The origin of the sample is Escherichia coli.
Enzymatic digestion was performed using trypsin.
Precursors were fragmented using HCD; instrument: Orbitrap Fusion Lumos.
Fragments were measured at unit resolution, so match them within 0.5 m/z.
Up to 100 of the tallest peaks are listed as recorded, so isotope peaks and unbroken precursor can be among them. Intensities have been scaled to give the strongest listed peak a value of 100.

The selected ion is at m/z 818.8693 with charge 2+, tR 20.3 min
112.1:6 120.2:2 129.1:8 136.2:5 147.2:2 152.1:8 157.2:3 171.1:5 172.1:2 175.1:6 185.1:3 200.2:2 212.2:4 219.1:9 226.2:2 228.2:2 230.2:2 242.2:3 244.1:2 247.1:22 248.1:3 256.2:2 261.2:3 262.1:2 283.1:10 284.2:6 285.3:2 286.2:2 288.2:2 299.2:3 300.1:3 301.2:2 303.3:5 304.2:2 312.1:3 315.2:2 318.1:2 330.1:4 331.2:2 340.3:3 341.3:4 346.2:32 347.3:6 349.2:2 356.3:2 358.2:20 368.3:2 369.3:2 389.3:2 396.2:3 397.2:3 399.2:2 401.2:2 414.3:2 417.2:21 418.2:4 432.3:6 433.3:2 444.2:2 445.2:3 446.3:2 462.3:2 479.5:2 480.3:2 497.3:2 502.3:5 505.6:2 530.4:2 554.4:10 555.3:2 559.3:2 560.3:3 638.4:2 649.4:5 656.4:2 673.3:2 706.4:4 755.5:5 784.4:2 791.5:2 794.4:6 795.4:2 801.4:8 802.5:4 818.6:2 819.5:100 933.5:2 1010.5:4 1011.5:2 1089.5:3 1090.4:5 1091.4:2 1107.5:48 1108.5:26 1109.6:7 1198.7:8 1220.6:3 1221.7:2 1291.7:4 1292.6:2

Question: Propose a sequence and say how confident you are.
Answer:
1) DMVAIPSESC(+57.02)DEKR (0.99)

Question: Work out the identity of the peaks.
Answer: 1107.5 (y(9)), 346.2 (b(3)), 1108.5 (y(9) isotope), 247.1 (b(2)), 417.2 (b(4)), 554.4 (y(9)++), 219.1 (a(2)), 432.3 (y(3)), 794.4 (y(6)), 175.1 (y(1)), 303.3 (y(2)), 502.3 (a(5)), 1090.4 (b(10)), 418.2 (b(4) isotope), 1010.5 (y(8)), 1291.7 (y(11)), 157.2 (y(1)-H2O), 1220.6 (y(10)), 1089.5 (y(9)-H2O), 286.2 (y(2)-NH3), 1292.6 (y(11) isotope), 318.1 (a(3)), 1221.7 (y(10) isotope), 462.3 (y(7)++), 1011.5 (y(8) isotope), 399.2 (b(4)-H2O), 1091.4 (b(10) isotope), 414.3 (y(3)-H2O), 795.4 (y(6) isotope), 433.3 (y(3) isotope)

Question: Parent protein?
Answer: Uncharacterized protein YgeY (ygeY, P65809), residues 27 to 40.

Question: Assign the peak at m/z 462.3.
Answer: The peak at m/z 462.3 is assigned to y(7)++, which represents the last 7 residues (ESCDEKR), charge 2+.